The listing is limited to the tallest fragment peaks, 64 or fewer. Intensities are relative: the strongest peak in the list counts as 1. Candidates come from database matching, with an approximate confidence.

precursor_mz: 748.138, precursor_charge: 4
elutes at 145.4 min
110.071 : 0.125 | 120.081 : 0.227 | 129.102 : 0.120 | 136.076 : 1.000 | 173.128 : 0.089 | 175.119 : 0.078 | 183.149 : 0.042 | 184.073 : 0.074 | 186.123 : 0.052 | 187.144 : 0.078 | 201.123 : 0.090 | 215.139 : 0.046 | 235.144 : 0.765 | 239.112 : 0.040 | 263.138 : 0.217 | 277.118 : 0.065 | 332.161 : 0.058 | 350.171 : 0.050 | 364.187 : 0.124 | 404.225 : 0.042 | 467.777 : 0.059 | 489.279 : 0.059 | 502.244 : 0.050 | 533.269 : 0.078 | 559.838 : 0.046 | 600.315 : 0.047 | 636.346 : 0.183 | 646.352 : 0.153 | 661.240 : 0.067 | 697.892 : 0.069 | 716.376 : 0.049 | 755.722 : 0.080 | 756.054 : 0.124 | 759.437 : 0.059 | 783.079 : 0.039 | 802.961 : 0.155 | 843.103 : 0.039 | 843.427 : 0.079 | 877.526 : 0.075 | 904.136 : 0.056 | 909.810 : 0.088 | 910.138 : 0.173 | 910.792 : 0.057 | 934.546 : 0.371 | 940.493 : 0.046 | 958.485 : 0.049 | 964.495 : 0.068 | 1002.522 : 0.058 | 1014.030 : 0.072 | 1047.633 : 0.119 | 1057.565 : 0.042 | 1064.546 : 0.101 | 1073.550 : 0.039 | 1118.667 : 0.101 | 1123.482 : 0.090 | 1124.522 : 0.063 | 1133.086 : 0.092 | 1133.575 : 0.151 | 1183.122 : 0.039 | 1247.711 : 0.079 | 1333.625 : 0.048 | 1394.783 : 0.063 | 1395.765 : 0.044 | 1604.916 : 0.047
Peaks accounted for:
175.119	y1
489.279	y4
636.346	y5
877.526	y7
934.546	y8
467.777	y8^2
1047.633	y9
1118.667	y10
559.838	y10^2
1247.711	y11
1394.783	y12
697.892	y12^2
1604.916	y14
802.961	y14^2
940.493	y16^2
1014.030	y17^2
1064.546	y18^2
1133.086	y19^2
755.722	y19^3
843.103	y21^3
909.810	y23^3
263.138	b2
350.171	b3
332.161	b3-H2O
235.144	a2
173.128	SI-CO internal
186.123	GK internal
201.123	SI internal
239.112	HT internal
277.118	FE internal
364.187	YSI internal
110.071	imm H
120.081	imm F
136.076	imm Y
756.054	y19^3 M+1
910.138	y23^3 M+1
Peptide: VYSIYVHTFC(+57.02)DPLFEAIGKIFSNIR
How sure: near certain, 99%
Other candidates: none close
Mods: carbamidomethylation on C10
Molecular formula: C141H209N33O37S
Explained intensity: 74%
Bonds covered: 17 of 24
Taxon: Mus musculus
Precursor neutral mass: 2988.523 Da

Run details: organism=Mus musculus. Experimental condition: genotype: wild type; material: lung; extract: integral membrane fraction (carbonate-extracted); time: adult. The peptides result from digestion with trypsin.